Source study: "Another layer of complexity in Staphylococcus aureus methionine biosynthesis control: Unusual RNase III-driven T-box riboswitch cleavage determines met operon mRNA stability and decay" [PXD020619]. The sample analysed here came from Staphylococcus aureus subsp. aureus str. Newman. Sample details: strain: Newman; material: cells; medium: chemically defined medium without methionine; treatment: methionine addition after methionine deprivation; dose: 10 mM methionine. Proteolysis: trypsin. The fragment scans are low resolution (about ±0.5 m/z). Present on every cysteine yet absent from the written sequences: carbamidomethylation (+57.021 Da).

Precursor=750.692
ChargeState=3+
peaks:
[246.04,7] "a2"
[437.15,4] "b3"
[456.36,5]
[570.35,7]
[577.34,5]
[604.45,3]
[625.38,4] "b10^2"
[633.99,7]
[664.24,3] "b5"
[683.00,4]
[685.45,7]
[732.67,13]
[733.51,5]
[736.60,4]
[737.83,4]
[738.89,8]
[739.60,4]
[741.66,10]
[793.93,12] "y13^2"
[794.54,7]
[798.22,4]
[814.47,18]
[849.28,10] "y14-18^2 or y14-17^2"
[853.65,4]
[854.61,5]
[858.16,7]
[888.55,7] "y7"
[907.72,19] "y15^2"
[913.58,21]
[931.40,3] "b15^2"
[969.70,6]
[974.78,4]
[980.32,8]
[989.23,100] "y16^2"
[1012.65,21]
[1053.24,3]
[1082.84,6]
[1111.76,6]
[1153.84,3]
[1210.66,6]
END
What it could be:
1. CIYVQPHSYTIENQQQNK, 0.90
Mods: only the fixed ones; Elemental formula: C97H148N28O32S; Calculated mass: 2249.0535 Da; Matched intensity: 44%; Organism: Staphylococcus aureus; Observed mass: 2249.054 Da; Stretches of unproven order: C1-I2, V4-Q5, P6-T10, E12-Q15, Q16-K18